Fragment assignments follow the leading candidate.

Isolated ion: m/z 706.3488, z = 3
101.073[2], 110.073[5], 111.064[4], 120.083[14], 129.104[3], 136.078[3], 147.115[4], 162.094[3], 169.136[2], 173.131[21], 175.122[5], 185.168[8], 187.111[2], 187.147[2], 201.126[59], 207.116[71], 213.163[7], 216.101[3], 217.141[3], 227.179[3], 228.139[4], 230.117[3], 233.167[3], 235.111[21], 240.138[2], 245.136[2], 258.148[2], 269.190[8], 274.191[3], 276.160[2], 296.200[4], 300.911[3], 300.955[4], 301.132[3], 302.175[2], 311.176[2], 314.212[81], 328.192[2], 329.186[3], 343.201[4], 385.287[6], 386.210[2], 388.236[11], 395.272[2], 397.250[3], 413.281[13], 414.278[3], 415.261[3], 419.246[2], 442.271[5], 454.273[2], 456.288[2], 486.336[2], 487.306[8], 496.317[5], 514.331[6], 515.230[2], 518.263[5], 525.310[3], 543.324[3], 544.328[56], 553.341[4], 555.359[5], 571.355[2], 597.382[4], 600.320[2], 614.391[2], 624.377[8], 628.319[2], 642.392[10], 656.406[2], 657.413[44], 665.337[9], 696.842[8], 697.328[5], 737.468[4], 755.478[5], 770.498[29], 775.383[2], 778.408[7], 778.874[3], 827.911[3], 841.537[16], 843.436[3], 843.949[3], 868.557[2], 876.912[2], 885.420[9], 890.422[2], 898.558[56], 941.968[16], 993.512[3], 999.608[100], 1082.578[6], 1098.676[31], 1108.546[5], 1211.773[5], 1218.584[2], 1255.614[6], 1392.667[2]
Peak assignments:
147.115 y1 +K
276.160 y2 +E
518.263 y4 +NQ
665.337 y5 +F
778.408 y6 +L
993.512 y8 +SQ
1108.546 y9 +D
1255.614 y10 +F
628.319 y10^2+
1392.667 y11 +H
696.842 y11^2+
827.911 y13^2+ +VY
885.420 y14^2+ +D
941.968 y15^2+ +L
235.111 b2 +SF
129.104 y1-18
258.148 y2-18
386.210 y3-18
876.912 y14-17^2+
207.116 a2
311.176 internal SQL-18
328.192 internal LDV
329.186 internal SQL
515.230 internal DVYH
101.073 imm. Q
110.073 imm. H
120.083 imm. F
136.078 imm. Y
Match: SFLDVYHFDSQLFNQEK, probability 0.99
Mods: none; Chemical formula: C98H137N23O30; Calculated mass: 2115.9902 Da; Organism: Carnobacterium divergens; Order not fixed by the main ion series: S1-F2, V5-Y6, S10-Q11, N14-Q15

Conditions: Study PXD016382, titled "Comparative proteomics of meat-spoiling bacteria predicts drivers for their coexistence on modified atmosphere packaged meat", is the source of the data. Proteins were cut into peptides with trypsin. Fragmentation by HCD; spectra measured on Q Exactive HF-X.